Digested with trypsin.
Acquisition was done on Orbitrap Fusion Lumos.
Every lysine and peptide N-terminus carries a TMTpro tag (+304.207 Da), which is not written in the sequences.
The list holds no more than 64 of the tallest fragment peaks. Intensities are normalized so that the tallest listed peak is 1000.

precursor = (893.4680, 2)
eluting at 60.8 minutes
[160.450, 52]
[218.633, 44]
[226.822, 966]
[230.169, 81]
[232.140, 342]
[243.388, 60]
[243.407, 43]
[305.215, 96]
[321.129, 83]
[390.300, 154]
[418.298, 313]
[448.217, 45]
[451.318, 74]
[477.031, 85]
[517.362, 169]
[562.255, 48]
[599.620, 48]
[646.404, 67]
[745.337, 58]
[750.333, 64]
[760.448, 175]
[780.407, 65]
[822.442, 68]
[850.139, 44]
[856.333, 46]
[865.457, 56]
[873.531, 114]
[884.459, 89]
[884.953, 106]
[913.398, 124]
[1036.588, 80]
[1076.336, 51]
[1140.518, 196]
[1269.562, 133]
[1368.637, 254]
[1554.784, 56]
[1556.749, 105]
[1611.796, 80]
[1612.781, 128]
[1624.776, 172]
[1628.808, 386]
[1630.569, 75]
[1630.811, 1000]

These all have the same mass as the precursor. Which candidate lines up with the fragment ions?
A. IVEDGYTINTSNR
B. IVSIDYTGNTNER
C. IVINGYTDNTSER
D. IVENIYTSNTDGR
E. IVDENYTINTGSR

The answer is D. Matches among the b and y ions: 7 for A, 5 for B, 5 for C, 16 for D and 5 for E.

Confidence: 0.99
What each peak is:
mz,ion
232.140,y2
305.215,cleaved tag
390.300,a1
418.298,b1
448.217,y4
517.362,b2
562.255,y5
646.404,b3
750.333,y7
760.448,b4
873.531,b5
884.459,p-H2O++
884.953,p-NH3++
913.398,y8
1036.588,b6
1140.518,y10
1269.562,y11
1368.637,y12
1554.784,b11
1611.796,b12